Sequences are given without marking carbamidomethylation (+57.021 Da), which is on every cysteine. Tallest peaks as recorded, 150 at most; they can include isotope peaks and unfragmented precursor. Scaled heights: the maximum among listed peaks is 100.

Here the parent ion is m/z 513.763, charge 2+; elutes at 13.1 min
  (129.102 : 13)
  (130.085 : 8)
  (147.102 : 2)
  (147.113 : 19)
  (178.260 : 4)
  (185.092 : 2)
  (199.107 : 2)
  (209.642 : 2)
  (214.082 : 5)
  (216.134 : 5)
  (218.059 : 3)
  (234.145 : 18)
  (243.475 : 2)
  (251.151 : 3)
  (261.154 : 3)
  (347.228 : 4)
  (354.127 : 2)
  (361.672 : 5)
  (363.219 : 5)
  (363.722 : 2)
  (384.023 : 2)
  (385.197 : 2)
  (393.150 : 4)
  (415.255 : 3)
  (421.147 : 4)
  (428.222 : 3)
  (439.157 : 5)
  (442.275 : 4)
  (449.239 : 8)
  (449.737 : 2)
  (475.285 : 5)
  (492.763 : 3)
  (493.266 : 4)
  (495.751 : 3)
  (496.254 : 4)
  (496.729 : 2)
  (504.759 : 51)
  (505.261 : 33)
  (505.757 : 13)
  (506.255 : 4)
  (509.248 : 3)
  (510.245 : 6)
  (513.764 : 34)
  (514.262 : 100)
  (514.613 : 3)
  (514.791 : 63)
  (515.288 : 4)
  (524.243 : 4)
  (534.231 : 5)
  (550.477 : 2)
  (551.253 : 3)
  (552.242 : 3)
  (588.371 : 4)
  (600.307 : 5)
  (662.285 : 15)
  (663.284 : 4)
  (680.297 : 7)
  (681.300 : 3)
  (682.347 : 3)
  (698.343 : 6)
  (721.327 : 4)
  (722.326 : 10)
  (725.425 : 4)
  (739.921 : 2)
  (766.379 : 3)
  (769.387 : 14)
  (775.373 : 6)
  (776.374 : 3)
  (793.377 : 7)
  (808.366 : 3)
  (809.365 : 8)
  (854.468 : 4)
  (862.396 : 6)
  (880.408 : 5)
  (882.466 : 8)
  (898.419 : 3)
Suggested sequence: EGDHLQISK, 0.99
Chemical formula: C43H71N13O16
Calculated mass: 1025.5142 Da
Protein: Palmitoyl-protein thioesterase 1 (Ppt1, O88531)
Position in protein: 286-294
Protein's organism: Mus musculus
Observed mass: 1025.511 Da
Annotation:
y1-H2O 129.102
y1-NH3 130.085
y1 147.113
y2-H2O 216.134
y2 234.145
int HL 251.151
y3 347.228
y6²⁺ 363.219
y6²⁺ isotope 363.722
b4-H2O 421.147
b4 439.157
y8²⁺ 449.239
y8²⁺ isotope 449.737
y4 475.285
prec-H2O²⁺ 504.759
prec-H2O²⁺ isotope 505.261
prec²⁺ 513.764
a5 524.243
b5-H2O 534.231
b5 552.242
y5 588.371
b6-H2O 662.285
b6-H2O isotope 663.284
b6 680.297
b6 isotope 681.300
y6 725.425
b7-H2O 775.373
b7-H2O isotope 776.374
b7 793.377
b8-H2O 862.396
b8 880.408

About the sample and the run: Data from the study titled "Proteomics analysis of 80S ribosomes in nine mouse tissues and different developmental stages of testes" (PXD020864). Sampled organism(s): Mus musculus. Conditions of this sample: material: testis; time: 4 weeks postnatal; extract: 80S ribosome (monosome) proteins. The digesting enzyme was trypsin. MS2 spectra: HCD, acquired on Orbitrap Fusion Lumos.